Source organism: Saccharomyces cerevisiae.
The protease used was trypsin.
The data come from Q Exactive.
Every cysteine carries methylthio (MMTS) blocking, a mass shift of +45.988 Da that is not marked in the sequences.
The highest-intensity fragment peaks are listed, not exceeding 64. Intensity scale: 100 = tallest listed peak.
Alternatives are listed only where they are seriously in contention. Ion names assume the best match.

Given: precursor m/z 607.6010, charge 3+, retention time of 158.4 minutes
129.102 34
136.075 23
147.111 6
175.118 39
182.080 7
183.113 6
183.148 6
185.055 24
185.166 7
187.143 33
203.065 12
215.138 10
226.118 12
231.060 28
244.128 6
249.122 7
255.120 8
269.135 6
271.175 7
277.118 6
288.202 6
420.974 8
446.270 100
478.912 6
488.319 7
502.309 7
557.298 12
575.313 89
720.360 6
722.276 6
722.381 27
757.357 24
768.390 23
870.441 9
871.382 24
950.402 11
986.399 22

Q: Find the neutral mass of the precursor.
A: Mass (neutral) 1819.781 Da, computed as (m/z − 1.00728) × 3.

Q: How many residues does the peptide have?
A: Number of residues: 15.

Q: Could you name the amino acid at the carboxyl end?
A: Arginine, symbol R.

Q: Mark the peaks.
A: 446.270 y4 | 575.313 y5 | 175.118 y1 | 187.143 TI-CO internal | 231.060 b2 | 722.381 y6 | 871.382 y7 | 986.399 y8 | 203.065 a2 | 557.298 y5-H2O | 950.402 b8 | 215.138 TI internal | 271.175 y2-NH3 | 249.122 FE-CO internal | 277.118 FE internal | 244.128 DK internal | 288.202 y2

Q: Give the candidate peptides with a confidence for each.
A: DDFDKTIDCFESALR
ID confidence: 0.99